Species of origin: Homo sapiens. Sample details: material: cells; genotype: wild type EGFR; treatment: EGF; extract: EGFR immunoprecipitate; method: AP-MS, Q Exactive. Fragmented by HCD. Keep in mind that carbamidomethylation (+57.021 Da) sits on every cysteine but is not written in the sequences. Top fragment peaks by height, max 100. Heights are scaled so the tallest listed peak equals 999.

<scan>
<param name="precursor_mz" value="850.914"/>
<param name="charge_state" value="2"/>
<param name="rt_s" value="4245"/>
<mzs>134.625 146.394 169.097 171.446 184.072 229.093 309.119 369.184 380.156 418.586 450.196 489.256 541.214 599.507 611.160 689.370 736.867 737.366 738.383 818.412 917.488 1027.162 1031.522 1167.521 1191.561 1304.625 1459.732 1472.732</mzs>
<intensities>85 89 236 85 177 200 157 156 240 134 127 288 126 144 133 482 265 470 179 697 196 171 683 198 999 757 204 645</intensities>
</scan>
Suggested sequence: NNPALCNVESIQWR
Match probability: 0.99
Formula: C72H113N23O23S
Theoretical neutral mass: 1699.8100 Da
Share of listed intensity explained: 76%
Cleavages seen: 8 of 13
Protein match: Epidermal growth factor receptor (EGFR, P00533)
Location: 152-165
Residues the ladder does not order: P3-A4, S10-I11, Q12-R14
What each peak is: 489.256 = y3 +QWR; 689.370 = y5 +SI; 818.412 = y6 +E; 917.488 = y7 +V; 1031.522 = y8 +N; 1191.561 = y9 +C; 1304.625 = y10 +L; 1472.732 = y12 +PA; 736.867 = y12 2+; 229.093 = b2 +NN; 309.119 = b3-NH3; 380.156 = b4-NH3; 169.097 = internal PA; 737.366 = y12 2+ isotope